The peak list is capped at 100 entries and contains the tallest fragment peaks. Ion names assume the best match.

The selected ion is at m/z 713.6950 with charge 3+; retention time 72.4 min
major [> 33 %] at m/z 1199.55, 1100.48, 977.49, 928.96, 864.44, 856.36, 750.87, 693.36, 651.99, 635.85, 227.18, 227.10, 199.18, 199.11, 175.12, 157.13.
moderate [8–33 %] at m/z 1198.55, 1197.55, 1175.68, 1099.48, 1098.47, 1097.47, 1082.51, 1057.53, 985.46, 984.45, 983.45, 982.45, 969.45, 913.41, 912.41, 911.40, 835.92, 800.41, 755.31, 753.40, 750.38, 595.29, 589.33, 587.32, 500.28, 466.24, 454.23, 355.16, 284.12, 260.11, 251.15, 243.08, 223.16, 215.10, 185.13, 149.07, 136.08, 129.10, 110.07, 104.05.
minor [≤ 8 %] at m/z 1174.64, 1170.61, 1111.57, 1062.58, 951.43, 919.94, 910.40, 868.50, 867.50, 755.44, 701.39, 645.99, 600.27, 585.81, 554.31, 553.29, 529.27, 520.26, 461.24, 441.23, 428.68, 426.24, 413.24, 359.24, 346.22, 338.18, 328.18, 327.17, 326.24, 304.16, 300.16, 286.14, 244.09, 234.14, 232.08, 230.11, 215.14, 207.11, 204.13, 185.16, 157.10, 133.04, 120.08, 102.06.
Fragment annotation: 175.12 is y1; 338.18 is y2; 466.24 is y4; 595.29 is y5; 755.31 is y6; 856.36 is y7; 428.68 is y7 2+; 969.45 is y8; 260.11 is b2; 1057.53 is b9; 529.27 is b9 2+; 1170.61 is b10; 585.81 is b10 2+; 951.43 is y8-H2O; 243.08 is b2-NH3; 300.16 is b5-H2O 2+; 520.26 is b9-H2O 2+; 102.06 is E immonium; 104.05 is M immonium; 133.04 is C(cam) immonium; 136.08 is Y immonium
Rank 1: MQTQKPTLELLTC[Carbamidomethyl]EGAYR
Certainty: 90%
Modifications: carbamidomethylation on C13
Elemental formula: C91H151N25O30S2
Precursor error: +6.1 ppm
Backbone bonds with an ion: 9 of 17
Protein match: Anthranilate synthase component 1 (trpE, P00895)
Protein positions: 1-18
Precursor neutral mass: 2138.063 Da
Stretches of unproven order: M1-Q2, T3-E9, G15-A16

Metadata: The analysed material came from Escherichia coli. Sample conditions: strain: K-12; material: cell pellet; medium: M9 minimal medium with glucose. Protease used: trypsin. Fragmentation: HCD; instrument: Q Exactive Plus.